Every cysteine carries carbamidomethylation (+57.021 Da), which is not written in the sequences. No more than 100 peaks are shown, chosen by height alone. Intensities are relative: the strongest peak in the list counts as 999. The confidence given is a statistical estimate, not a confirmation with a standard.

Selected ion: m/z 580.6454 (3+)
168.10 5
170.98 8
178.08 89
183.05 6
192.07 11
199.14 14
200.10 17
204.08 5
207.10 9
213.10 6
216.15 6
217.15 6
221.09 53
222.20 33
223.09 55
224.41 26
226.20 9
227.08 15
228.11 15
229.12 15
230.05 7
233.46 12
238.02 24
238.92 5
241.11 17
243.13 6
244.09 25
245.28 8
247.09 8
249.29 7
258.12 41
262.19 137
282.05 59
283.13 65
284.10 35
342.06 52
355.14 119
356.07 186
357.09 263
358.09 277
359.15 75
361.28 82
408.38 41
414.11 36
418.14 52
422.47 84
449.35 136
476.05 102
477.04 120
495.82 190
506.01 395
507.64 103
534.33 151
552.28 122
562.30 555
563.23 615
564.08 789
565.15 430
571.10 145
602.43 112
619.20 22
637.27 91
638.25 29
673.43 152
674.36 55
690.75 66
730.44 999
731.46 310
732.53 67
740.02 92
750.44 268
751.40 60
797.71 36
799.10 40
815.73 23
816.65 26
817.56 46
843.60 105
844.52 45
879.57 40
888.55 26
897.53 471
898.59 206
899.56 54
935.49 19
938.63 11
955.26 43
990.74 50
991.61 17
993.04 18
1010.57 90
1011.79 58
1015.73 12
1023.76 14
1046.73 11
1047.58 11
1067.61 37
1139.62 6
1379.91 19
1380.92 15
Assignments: 262.19 y2, 361.28 y3, 422.47 y8 2+, 449.35 b8 2+, 495.82 y9 2+, 506.01 b9 2+, 534.33 b10 2+, 552.28 y10 2+, 602.43 y5, 637.27 b6, 638.25 b6 iso1, 673.43 y6, 674.36 y6 iso1, 730.44 y7, 731.46 y7 iso1, 740.02 b14 2+, 750.44 b7, 751.40 b7 iso1, 797.71 b15 2+, 843.60 y8, 844.52 y8 iso1, 879.57 b8-H2O, 897.53 b8, 898.59 b8 iso1, 990.74 y9, 991.61 y9 iso1, 1010.57 b9, 1067.61 b10
Peptide call: SGYSEIIFLGAQIVS(fo)K (90%)
Modified residues: formylation on S15
Chemical formula: C80H126N18O25
Theoretical neutral mass: 1738.9142 Da
Mass error: +0.1 ppm
Intensity explained: 46%
Protein: Actin-like protein ARP9 (ARP9, Q05123)
Taxon: Saccharomyces cerevisiae
Precursor neutral mass: 1738.914 Da

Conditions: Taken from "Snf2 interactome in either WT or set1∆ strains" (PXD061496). Material from Saccharomyces cerevisiae was analysed. Conditions of this sample: material: Snf2-GFP affinity purification; extract: GFP nanobody pull-down, in-gel trypsin digest. Digestion enzyme: trypsin. The instrument used was Orbitrap Fusion. Fragment masses are of low resolution, good to about 0.5 m/z.